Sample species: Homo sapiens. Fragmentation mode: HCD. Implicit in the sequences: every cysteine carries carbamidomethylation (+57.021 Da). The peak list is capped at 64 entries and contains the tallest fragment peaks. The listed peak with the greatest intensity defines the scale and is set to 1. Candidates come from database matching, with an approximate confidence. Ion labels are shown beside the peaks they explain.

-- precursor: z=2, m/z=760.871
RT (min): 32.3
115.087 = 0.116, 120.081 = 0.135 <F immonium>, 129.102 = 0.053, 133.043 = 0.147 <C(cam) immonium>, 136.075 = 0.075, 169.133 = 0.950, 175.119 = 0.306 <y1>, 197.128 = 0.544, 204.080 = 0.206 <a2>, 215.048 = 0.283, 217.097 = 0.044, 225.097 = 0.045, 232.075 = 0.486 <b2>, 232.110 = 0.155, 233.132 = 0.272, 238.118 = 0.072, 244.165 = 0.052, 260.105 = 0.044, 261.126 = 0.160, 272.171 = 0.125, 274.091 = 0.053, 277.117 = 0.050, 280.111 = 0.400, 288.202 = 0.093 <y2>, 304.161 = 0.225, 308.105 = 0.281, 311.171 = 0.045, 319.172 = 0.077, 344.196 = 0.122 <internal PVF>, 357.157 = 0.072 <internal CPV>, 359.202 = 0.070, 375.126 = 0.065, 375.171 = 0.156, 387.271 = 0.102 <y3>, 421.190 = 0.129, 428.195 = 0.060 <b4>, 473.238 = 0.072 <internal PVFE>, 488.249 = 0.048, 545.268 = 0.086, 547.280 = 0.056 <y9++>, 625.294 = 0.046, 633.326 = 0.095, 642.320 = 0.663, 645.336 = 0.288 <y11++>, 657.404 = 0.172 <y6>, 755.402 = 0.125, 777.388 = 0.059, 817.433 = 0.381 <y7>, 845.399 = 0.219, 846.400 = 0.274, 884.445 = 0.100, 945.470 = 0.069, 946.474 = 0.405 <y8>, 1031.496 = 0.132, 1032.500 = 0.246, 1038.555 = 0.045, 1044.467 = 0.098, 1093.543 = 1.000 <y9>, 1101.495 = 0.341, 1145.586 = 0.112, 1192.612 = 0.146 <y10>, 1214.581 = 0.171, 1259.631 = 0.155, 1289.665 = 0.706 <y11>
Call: ACPVFECGNVVLR [near certain, 99%]
Matched intensity: 39%
Bond coverage: 9 of 12
Protein match: Hepatitis A virus cellular receptor 2 (HAVCR2, Q8TDQ0)
Protein positions: 57-69
Organism: Homo sapiens
Measured neutral mass: 1519.727 Da
Order not shown by the fragments: A1-C2, G8-V10